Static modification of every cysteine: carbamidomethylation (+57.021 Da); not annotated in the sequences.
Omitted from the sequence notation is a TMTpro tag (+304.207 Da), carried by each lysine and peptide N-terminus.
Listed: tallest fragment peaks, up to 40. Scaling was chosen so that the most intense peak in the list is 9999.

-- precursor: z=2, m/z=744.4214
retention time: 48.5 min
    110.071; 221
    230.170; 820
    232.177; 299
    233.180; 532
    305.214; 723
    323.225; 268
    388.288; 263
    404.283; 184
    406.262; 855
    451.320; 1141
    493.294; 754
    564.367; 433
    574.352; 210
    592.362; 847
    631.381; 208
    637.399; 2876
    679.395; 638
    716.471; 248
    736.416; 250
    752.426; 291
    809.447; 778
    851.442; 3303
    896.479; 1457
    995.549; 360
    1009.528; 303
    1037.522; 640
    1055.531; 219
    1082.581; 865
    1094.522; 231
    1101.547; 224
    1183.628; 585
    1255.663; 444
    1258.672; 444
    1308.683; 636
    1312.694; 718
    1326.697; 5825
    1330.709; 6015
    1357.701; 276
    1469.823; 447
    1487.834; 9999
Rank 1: TVSGSDWK (40%) / TVSGDSWK (25%) / TSVGDSWK (5%)
Measured neutral mass: 1486.828 Da
Assigned peaks, taking the likeliest candidate: tag ion at 305.214; b1 at 406.262; y1 at 451.320; a3 at 564.367; b3-H2O at 574.352; b3 at 592.362; y2 at 637.399; b5 at 736.416; y3 at 752.426; b6 at 851.442; y5 at 896.479; a7 at 1009.528; b7 at 1037.522; y7 at 1082.581; precursor at 1487.834

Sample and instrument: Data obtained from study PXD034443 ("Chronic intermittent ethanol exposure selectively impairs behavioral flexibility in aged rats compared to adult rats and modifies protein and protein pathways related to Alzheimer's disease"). Material from Rattus norvegicus was analysed. Recorded for this sample: material: hippocampus; time: aged (70 weeks old at start); tmt mix: ethanol gavage and water gavage rats; fraction: 17. Digestion was done with trypsin. The data come from Q Exactive HF.